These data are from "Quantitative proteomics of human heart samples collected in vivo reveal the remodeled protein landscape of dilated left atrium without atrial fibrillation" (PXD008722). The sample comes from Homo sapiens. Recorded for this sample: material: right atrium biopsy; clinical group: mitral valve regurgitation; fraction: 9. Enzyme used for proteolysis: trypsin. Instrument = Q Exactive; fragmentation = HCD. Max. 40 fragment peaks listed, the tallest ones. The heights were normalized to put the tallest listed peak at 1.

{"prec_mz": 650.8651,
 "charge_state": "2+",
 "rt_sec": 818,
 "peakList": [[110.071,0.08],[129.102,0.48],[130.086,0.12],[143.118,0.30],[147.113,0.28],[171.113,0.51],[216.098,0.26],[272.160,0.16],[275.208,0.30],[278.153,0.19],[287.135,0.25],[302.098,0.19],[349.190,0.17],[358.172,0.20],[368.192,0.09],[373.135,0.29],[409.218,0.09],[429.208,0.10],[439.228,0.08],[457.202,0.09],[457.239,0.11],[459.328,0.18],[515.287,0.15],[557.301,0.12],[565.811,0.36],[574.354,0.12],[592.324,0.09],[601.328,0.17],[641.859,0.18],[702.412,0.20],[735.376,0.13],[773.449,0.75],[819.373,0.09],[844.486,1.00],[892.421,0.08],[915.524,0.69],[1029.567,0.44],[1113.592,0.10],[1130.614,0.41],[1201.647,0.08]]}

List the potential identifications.
VATNAAAQN[Deamidated]AIKK
Certainty: very high, 98%

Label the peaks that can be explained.
129.102 -> y1-H2O+; 130.086 -> y1-NH3+; 143.118 -> a2+; 147.113 -> y1+; 171.113 -> b2+; 216.098 -> int. TN; 272.160 -> b3+; 275.208 -> y2+; 287.135 -> int. ATN; 358.172 -> int. ATNA; 368.192 -> b4-H2O+; 439.228 -> b5-H2O+; 457.239 -> b5+; 459.328 -> y4+; 515.287 -> y10++; 557.301 -> y11-NH3++; 565.811 -> y11++; 574.354 -> y5+; 592.324 -> y12-H2O++; 601.328 -> y12++; 641.859 -> p-H2O++; 702.412 -> y6+; 773.449 -> y7+; 844.486 -> y8+; 915.524 -> y9+; 1029.567 -> y10+; 1113.592 -> y11-NH3+; 1130.614 -> y11+; 1201.647 -> y12+

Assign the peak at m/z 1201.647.
mz=1201.647; ion=y12+; description=the last 12 residues (ATNAAAQNAIKK), charge 1+

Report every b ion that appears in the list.
b2, b3 and b5.

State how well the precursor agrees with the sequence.
The theoretical m/z is 650.8646, which gives an error of +0.8 ppm.